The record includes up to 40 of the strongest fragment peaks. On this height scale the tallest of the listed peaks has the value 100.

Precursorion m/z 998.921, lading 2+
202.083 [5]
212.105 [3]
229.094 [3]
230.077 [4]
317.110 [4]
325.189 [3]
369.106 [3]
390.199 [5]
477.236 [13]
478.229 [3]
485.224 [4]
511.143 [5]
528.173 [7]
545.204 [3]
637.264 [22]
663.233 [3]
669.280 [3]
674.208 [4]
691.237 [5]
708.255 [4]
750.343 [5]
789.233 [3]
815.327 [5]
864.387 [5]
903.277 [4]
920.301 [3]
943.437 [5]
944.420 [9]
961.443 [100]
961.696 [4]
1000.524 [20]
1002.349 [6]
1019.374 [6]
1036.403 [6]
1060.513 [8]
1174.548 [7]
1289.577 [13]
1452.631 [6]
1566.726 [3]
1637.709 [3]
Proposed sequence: SNDNNYDNVPNIC[+57.0215]SNEK - near certain, 99%
Formula: C79H121N25O34S | Explained intensity: 78% | Bonds covered: 12 of 16 | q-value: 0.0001
Fragment ions:
b2: 202.08
internal-PN: 212.11
internal-NN: 229.09
internal-ND: 230.08
b3: 317.11
internal-PNI: 325.19
y3: 390.20
y4: 477.24
b5-NH3: 528.17
b5: 545.20
y5: 637.26
b6-NH3: 691.24
b6: 708.26
y6: 750.34
y7: 864.39
b8-NH3: 920.30
y8-H2O: 943.44
y8-NH3: 944.42
y8: 961.44
b9-NH3: 1019.37
b9: 1036.40
y9: 1060.51
y10: 1174.55
y11: 1289.58
y12: 1452.63

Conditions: Sample details: organism: Plasmodium falciparum; strain: NF54; extract: streptavidin pull-down of biotinylated proteins; method: nanoLC-MS/MS Orbitrap Exploris 480 DDA positive mode. Enzyme used for proteolysis: trypsin. Fragmentation was carried out by HCD.